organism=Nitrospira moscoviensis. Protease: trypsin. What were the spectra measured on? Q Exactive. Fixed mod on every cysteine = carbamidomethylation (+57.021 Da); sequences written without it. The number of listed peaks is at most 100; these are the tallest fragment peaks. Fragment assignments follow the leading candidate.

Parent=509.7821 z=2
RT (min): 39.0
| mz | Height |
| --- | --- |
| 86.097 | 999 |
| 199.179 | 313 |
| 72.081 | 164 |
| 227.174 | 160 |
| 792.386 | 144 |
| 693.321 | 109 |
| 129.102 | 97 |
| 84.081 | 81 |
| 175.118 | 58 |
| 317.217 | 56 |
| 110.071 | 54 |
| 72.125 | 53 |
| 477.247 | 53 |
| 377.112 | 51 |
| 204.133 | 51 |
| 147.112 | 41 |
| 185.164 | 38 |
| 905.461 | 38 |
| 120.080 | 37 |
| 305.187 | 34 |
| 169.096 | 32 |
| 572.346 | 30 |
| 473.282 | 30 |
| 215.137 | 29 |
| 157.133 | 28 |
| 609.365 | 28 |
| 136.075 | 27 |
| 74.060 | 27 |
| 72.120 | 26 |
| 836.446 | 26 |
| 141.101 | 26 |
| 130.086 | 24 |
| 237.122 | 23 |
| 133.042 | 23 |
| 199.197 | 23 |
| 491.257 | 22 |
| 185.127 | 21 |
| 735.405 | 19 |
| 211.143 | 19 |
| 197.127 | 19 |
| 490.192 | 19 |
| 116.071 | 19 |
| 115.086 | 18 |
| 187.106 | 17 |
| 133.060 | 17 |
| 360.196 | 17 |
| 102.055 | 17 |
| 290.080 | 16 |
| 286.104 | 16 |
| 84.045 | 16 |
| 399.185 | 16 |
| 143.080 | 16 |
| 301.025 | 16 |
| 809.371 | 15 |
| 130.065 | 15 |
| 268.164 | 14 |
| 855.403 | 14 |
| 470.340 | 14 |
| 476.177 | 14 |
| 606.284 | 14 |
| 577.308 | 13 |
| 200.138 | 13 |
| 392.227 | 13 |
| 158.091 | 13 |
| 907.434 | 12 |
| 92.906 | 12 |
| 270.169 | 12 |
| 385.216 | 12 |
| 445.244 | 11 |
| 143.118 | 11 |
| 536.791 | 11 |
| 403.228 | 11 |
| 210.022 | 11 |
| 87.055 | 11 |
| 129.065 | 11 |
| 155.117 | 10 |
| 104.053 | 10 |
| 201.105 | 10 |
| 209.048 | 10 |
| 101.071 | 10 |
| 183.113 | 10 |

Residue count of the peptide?
9 residues long.

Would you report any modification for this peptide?
None.

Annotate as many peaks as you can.
* 72.08 = immonium V
* 84.05 = immonium E-18
* 84.08 = immonium K-17
* 86.10 = immonium L/I
* 102.06 = immonium E
* 129.10 = y_1-18
* 130.09 = y_1-17
* 133.04 = immonium C(cam)
* 147.11 = y_1
* 187.11 = y_2-17
* 199.18 = a_2
* 204.13 = y_2
* 227.17 = b_2
* 290.08 = int EC
* 317.22 = y_3
* 377.11 = int SEC
* 476.18 = int VSEC
* 477.25 = y_4
* 490.19 = int SECL
* 606.28 = y_5
* 693.32 = y_6
* 792.39 = y_7
* 905.46 = y_8

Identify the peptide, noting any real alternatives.
- ILVSECLGK	99%

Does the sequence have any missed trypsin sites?
There are none.